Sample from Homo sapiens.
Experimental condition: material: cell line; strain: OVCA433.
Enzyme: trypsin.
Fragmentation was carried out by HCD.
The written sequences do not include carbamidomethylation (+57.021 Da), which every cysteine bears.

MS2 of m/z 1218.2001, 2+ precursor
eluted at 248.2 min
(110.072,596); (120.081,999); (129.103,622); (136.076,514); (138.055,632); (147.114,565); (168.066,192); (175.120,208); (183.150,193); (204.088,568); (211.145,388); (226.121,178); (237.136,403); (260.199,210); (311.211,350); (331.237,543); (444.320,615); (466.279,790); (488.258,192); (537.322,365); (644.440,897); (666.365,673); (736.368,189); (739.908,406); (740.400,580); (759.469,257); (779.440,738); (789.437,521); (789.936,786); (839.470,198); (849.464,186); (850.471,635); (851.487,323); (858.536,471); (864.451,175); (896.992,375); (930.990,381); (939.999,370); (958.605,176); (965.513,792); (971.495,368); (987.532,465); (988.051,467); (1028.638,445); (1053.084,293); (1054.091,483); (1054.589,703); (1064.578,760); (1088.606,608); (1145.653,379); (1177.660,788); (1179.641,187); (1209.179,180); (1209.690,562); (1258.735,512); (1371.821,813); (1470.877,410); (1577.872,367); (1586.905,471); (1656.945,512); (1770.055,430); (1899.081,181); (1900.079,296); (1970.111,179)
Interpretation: TKVHAELADVLTEAVVDSILAIK [0.99]
Mods: none
Calculated mass: 2434.3683 Da
Mass error: +7.1 ppm
Cleavages seen: 19 of 22
Source protein: T-complex protein 1 subunit zeta (CCT6A, P40227)
Taxon: Homo sapiens
What each peak is: y1 = 147.114 | y2 = 260.199 | y3 = 331.237 | y4 = 444.320 | y6 = 644.440 | y7 = 759.469 | y8 = 858.536 | y10 = 1028.638 | y12 = 1258.735 | y13 = 1371.821 | y14 = 1470.877 | y16 = 1656.945 | y17 = 1770.055 | y18 = 1899.081 | y19 = 1970.111 | y20++ = 1054.091 | b4 = 466.279 | b5 = 537.322 | b6 = 666.365 | b7 = 779.440 | b8 = 850.471 | b9 = 965.513 | b10 = 1064.578 | b11 = 1177.660 | b14++ = 739.908 | b15 = 1577.872 | b15++ = 789.437 | b18++ = 939.999 | b20++ = 1053.084 | b21++ = 1088.606 | y1-H2O = 129.103 | b3-H2O = 311.211 | b18-H2O++ = 930.990 | b19-H2O++ = 987.532 | p-H2O++ = 1209.179 | p-NH3++ = 1209.690 | VH internal = 237.136 | immonium H = 110.072 | b15++ 13C = 789.936 | y20++ 13C = 1054.589 | y18 13C = 1900.079